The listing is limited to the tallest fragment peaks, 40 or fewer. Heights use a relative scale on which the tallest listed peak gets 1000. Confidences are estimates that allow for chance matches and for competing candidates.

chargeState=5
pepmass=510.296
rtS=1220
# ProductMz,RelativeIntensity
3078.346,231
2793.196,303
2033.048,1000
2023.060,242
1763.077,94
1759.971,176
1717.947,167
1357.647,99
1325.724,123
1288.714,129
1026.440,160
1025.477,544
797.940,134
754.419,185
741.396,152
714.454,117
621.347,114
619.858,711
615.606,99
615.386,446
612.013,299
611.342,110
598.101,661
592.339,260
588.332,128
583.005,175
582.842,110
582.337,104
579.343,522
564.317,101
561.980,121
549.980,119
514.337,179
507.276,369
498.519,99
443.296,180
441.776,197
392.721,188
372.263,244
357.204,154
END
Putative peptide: ASGPERTIPITREEKPAVTAAPKK [fairly confident]
Modifications: none | Formula: C111H191N33O35 | Calculated mass: 2546.4180 Da | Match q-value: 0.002 | Stretches of unproven order: A1-I8, P9-K15, P16-A17, P22-K24
Peak annotations:
372.26 → y3
441.78 → y9(2+)
443.30 → y4
514.34 → y5
579.34 → y16(3+)
615.39 → y6
714.45 → y7

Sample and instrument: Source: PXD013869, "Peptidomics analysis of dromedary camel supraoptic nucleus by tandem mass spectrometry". This one is from Camelus dromedarius. Enzyme field: none; sample not digested. The peptides were measured on impact HD.